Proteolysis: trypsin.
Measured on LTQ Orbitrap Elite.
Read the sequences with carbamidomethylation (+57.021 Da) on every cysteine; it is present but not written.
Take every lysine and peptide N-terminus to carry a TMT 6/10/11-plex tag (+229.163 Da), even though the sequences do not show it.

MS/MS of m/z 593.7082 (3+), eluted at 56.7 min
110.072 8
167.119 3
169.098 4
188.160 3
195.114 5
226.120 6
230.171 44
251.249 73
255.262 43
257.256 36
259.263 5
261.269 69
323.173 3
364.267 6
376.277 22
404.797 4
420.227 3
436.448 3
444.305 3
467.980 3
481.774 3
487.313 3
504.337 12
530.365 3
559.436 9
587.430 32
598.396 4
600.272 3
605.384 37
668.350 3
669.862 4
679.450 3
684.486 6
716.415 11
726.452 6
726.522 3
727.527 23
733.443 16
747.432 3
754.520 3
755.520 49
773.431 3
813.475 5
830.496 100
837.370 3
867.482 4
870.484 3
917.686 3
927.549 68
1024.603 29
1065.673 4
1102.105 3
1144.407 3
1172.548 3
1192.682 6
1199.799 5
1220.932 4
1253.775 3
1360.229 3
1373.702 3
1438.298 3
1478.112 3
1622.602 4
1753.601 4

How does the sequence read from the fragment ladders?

The precursor, m/z 593.7082 with charge state 3+, has neutral mass 1778.103 Da.

y series, C-terminal residue first, counted from water plus a proton (19.018):
y1 376.277: +357.259 = K(+229.16)
y2 504.337: +128.060 = Q
y3 605.384: +101.047 = T
y4 733.443: +128.059 = Q
y5 830.496: +97.053 = P
y6 927.549: +97.053 = P
y7 1024.603: +97.054 = P
y9 1192.682: +168.079 = a gap consistent with A + P
Gap from the last y ion to MH+: 586.43 = K(+229.16) with the terminal +229.16

b-ion series, N-terminus onward, starting at 1.007 (a proton):
b1 587.430: +586.423 = K(+229.16) with the terminal +229.16
b2 684.486: +97.056 = P
b3 755.520: +71.034 = A

The spectrum is assigned to KPAPPPQTQK, calculated mass 1778.102 Da.

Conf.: 99%
What each peak is: 376.28 -> y1; 504.34 -> y2; 605.38 -> y3; 733.44 -> y4; 830.50 -> y5; 927.55 -> y6; 1024.60 -> y7; 1192.68 -> y9; 587.43 -> b1; 684.49 -> b2; 755.52 -> b3; 487.31 -> y2-NH3; 716.42 -> y4-NH3; 813.48 -> y5-NH3; 559.44 -> a1; 727.53 -> a3; 167.12 -> internal-PP-CO; 169.10 -> internal-PA; 195.11 -> internal-PP; 226.12 -> internal-PQ; 323.17 -> internal-PPQ; 420.23 -> internal-PPPQ; 230.17 -> tag ion